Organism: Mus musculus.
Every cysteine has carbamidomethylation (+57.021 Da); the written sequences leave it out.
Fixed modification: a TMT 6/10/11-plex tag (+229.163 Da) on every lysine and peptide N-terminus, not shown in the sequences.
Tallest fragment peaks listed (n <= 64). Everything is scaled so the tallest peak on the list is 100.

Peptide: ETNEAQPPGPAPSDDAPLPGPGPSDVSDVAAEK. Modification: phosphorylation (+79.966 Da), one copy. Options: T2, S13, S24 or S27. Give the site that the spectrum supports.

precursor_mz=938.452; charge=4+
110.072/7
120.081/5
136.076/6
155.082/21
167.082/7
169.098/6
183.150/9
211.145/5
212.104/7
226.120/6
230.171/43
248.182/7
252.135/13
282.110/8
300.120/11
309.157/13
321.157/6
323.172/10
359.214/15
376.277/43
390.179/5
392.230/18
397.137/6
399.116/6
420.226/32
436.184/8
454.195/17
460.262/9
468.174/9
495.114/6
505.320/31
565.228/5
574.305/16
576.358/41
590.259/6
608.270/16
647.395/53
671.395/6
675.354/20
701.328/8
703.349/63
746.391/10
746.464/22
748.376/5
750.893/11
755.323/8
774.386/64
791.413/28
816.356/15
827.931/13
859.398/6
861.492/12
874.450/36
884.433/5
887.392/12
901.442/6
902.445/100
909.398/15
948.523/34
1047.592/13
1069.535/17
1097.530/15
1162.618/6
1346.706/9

Looking at b(4) at 703.349, b(5) at 774.386 and b(6) at 902.445, the match is with S13, not with T2. Take y(13)++ at 750.893, y(15)++ at 827.931 and y(11) at 1346.706: this evidence fits S13 and not S24. The modification must be on S13, not on S27, to fit y(15)++ at 827.931, y(7) at 948.523 and y(8) at 1047.592. The modification is assigned to S13: ETNEAQPPGPAPS[Phospho]DDAPLPGPGPSDVSDVAAEK.

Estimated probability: 0.99
Fragment annotation: 155.082 -> int(PG); 169.098 -> int(PA); 183.150 -> int(PL-CO); 211.145 -> int(PL); 212.104 -> int(GPG); 226.120 -> int(QP); 230.171 -> whole tag; 252.135 -> int(PPG); 282.110 -> int(PSD-H2O); 300.120 -> int(PSD); 309.157 -> int(PGPG); 323.172 -> int(QPP); 359.214 -> b(1); 376.277 -> y(1); 420.226 -> int(PPGPA); 454.195 -> int(PGPSD); 460.262 -> b(2); 495.114 -> int(PS[Phospho]DD); 505.320 -> y(2); 574.305 -> b(3); 576.358 -> y(3); 647.395 -> y(4); 675.354 -> a(4); 703.349 -> b(4); 746.391 -> a(5); 746.464 -> y(5); 750.893 -> y(13)++; 774.386 -> b(5); 827.931 -> y(15)++; 861.492 -> y(6); 874.450 -> a(6); 884.433 -> b(6)-H2O; 902.445 -> b(6); 948.523 -> y(7); 1047.592 -> y(8); 1162.618 -> y(9); 1346.706 -> y(11)